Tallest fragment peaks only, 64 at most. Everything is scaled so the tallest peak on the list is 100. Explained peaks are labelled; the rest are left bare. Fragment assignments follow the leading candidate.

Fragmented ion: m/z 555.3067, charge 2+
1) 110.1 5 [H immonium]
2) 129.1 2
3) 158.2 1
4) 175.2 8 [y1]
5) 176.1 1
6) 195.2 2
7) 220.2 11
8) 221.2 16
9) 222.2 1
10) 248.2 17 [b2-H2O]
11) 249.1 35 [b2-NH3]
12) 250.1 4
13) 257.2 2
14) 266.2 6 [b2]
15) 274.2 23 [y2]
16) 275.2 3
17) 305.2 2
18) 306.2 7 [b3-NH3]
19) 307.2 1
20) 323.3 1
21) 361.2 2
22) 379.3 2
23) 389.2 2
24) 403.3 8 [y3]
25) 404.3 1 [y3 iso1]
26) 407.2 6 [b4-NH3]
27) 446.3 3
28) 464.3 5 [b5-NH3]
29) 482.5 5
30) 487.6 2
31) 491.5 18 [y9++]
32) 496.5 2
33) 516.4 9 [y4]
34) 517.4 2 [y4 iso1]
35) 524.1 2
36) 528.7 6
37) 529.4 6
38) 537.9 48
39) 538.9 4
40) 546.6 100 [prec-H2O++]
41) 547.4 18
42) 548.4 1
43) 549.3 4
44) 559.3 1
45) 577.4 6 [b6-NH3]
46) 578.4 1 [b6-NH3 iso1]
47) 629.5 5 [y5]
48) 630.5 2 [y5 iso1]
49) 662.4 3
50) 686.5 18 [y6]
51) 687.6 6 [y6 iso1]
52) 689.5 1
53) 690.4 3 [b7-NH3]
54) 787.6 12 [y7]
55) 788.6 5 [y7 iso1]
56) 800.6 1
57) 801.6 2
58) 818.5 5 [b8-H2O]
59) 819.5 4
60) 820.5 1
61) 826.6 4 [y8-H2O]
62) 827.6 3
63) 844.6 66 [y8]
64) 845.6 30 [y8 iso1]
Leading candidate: QHGTGLIEVR
Confidence: near certain
Mods: none; Monoisotopic mass: 1108.5989 Da; Precursor error: -0.1 ppm; Explained intensity: 71%; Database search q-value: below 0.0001; Protein: Prohibitin (TGME49_243950, A0A125YRG3); Protein positions: 230-239; Species: Toxoplasma gondii; Measured neutral mass: 1108.599 Da; Order not shown by the fragments: none

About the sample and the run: Organism of origin: Toxoplasma gondii. Enzyme used for proteolysis: trypsin. Tandem mass spectra were obtained on Orbitrap Eclipse. Fragment masses are of low resolution, good to about 0.5 m/z.